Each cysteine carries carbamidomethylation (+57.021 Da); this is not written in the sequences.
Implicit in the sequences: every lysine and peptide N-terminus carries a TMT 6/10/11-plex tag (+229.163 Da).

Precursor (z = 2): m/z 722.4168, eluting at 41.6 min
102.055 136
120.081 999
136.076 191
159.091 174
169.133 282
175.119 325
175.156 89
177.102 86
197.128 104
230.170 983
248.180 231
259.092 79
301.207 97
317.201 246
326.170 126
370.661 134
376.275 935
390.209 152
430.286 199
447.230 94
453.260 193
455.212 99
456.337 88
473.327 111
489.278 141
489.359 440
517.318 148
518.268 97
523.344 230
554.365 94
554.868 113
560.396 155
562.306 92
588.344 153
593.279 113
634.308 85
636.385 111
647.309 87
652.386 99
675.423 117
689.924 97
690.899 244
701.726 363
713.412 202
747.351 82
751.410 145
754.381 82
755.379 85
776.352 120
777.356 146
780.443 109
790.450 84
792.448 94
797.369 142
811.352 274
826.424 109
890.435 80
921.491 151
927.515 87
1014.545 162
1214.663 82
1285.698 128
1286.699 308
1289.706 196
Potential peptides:
1) SLSFQEFK: 0.99
Formula: C62[13C]8H108N12[15N]2O18
Error: +1.1 ppm
Matched intensity: 40%
Bond coverage: 7 of 7
Ion assignments: 120.081 F immonium | 230.170 cleaved tag | 376.275 y1+ | 317.201 b1+ | 523.344 y2+ | 713.412 parent-H2O++ | 430.286 b2+ | 1014.545 y6+ | 921.491 b6+ | 517.318 b3+ | 102.055 E immonium | 780.443 y4+ | 652.386 y3+ | 792.448 b5+ | 927.515 y5+

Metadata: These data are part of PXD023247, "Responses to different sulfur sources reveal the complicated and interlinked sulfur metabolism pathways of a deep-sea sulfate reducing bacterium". The sample originates from Oceanidesulfovibrio marinus. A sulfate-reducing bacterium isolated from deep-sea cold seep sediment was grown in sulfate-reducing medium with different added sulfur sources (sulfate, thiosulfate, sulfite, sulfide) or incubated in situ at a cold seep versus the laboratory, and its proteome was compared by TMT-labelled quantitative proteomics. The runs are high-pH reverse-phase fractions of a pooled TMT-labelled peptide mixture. The sample: run type: fraction series; strain: CS1; material: cells. The proteins underwent trypsin digestion. Recorded with HCD fragmentation (instrument: Q Exactive Plus).